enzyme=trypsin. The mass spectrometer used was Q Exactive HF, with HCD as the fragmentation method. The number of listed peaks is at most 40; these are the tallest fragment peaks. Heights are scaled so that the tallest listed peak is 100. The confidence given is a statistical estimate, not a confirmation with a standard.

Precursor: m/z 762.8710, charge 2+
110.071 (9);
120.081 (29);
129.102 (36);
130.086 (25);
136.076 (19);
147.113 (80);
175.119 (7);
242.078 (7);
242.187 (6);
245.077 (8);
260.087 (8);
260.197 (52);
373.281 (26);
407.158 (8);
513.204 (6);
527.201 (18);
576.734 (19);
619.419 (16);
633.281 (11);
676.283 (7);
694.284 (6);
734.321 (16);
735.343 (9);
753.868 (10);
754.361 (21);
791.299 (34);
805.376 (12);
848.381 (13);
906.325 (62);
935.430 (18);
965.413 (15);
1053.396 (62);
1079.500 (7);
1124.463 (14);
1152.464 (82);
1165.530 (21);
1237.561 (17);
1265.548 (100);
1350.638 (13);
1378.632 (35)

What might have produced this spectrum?
* RTEC[+57.0215]EN[+0.9840]DFVLIK (98%)

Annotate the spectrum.
120.08: imm(F)
129.10: y1-H2O
130.09: y1-NH3
147.11: y1
242.19: y2-H2O
245.08: internal EN[+0.9840]
260.20: y2
373.28: y3
527.20: b8^2
576.73: b9^2
619.42: y5
633.28: b10^2
753.87: parent-H2O^2
754.36: parent-NH3^2
791.30: b6
906.33: b7
1053.40: b8
1124.46: a9
1152.46: b9
1265.55: b10
1350.64: a11
1378.63: b11

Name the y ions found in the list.
y1, y2, y3 and y5.

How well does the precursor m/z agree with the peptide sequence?
Calculated m/z 762.8718 implies an error of -1.0 ppm.